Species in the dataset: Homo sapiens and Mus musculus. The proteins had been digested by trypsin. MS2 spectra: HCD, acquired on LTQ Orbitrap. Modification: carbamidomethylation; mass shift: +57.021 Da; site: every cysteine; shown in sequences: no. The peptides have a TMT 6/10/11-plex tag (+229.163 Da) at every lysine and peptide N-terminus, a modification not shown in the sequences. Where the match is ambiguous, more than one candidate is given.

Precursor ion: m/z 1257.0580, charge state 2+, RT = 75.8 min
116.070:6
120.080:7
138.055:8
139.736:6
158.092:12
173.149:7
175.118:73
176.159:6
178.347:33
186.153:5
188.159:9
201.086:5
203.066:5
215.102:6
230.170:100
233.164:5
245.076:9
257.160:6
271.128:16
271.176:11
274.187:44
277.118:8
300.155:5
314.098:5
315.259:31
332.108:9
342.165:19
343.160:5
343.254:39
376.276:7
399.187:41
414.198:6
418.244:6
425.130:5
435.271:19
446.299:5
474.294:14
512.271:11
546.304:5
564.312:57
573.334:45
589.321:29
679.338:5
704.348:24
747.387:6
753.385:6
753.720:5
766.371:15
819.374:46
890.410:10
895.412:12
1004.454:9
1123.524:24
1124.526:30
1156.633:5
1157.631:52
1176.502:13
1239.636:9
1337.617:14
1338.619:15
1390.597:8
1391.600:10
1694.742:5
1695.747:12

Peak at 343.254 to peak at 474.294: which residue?
Here the gap is 131.040, a match for methionine (M) with its residue mass of 131.040.

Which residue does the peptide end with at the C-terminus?
Arginine, symbol R.

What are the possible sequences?
LMDDDANGDVDVEESDEFLR
Posterior probability: 0.99
Also possible: -

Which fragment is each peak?
120.080	imm F
158.092	y1-NH3
175.118	y1
203.066	SD internal
215.102	DV internal
230.170	tag ion
245.076	DE internal
271.176	y2-NH3
277.118	EF internal
314.098	ESD-H2O internal
315.259	a1
332.108	ESD internal
343.254	b1
418.244	y3-NH3
435.271	y3
446.299	a2
474.294	b2
546.304	y4-H2O
564.312	y4
589.321	b3
679.338	y5
704.348	b4
766.371	y6
819.374	b5
890.410	b6
895.412	y7
1004.454	b7
1123.524	y9
1124.526	y9 isotope
1176.502	b9
1337.617	y11
1338.619	y11 isotope
1390.597	b11
1391.600	b11 isotope
1694.742	y15